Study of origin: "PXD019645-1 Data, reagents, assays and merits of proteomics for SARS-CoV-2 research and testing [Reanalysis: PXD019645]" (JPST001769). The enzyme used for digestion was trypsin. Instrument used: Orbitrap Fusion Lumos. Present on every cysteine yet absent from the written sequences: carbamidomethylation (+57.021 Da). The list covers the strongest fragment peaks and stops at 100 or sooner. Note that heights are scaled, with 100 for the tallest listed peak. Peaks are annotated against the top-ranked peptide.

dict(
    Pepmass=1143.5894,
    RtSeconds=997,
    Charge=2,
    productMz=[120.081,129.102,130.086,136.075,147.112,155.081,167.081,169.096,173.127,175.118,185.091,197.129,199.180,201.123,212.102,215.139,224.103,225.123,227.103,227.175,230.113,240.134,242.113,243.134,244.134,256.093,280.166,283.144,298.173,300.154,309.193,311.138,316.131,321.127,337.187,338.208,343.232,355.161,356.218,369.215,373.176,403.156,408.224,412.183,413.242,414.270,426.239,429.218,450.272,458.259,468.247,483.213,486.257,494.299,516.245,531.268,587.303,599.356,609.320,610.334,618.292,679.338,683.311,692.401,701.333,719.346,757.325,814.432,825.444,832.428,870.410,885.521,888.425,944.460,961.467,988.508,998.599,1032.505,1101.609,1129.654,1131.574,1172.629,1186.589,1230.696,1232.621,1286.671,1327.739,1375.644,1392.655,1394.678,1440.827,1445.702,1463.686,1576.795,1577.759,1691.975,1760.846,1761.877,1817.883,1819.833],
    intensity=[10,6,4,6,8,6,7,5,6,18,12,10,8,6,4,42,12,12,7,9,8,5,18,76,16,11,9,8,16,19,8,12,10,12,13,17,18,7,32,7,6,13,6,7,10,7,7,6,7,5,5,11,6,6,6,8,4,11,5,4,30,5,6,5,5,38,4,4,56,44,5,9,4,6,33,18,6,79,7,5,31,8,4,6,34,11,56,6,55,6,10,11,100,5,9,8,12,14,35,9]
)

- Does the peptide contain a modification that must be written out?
  No, none to report.

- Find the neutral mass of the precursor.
  Mass (neutral) 2285.164 Da, computed as (m/z − 1.00728) × 2.

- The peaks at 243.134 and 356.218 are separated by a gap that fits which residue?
  Spacing 113.084 -> leucine or isoleucine (L/I), residue mass 113.084.

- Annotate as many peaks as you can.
  175.12 -> y1 +R, 531.27 -> y4 +QNN, 618.29 -> y5 +S, 719.35 -> y6 +T, 832.43 -> y7 +L, 961.47 -> y8 +E, 1032.51 -> y9 +A, 1131.57 -> y10 +V, 1232.62 -> y11 +T, 1392.66 -> y12 +C, 1463.69 -> y13 +A, 1760.85 -> y16 +PSI, 1817.88 -> y17 +G, 243.13 -> b2 +EL, 356.22 -> b3 +L, 701.33 -> y6-H2O, 225.12 -> b2-H2O, 338.21 -> b3-H2O, 692.40 -> b7-H2O, 215.14 -> a2, 155.08 -> int(GP), 167.08 -> int(PS-H2O), 173.13 -> int(SI-CO), 185.09 -> int(PS), 199.18 -> int(LL-CO), 201.12 -> int(SI), 224.10 -> int(GPS-H2O), 227.18 -> int(LL), 242.11 -> int(GPS), 280.17 -> int(PSI-H2O), 298.17 -> int(PSI), 300.15 -> int(VAE), 369.22 -> int(PSIA), 413.24 -> int(VAEL)

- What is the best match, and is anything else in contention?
  1) ELLLGPSIACTVAELTSQNNR (confident)

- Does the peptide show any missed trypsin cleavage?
  No missed cleavages.

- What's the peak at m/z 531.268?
  That peak, m/z 531.268, is y4: the last 4 residues (QNNR), charge 1+.

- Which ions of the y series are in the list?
  y1, y4, y5, y6, y7, y8, y9, y10, y11, y12, y13, y16 and y17.

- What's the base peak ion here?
  The ion y13 accounts for m/z 1463.686: the last 13 residues (ACTVAELTSQNNR), charge 1+.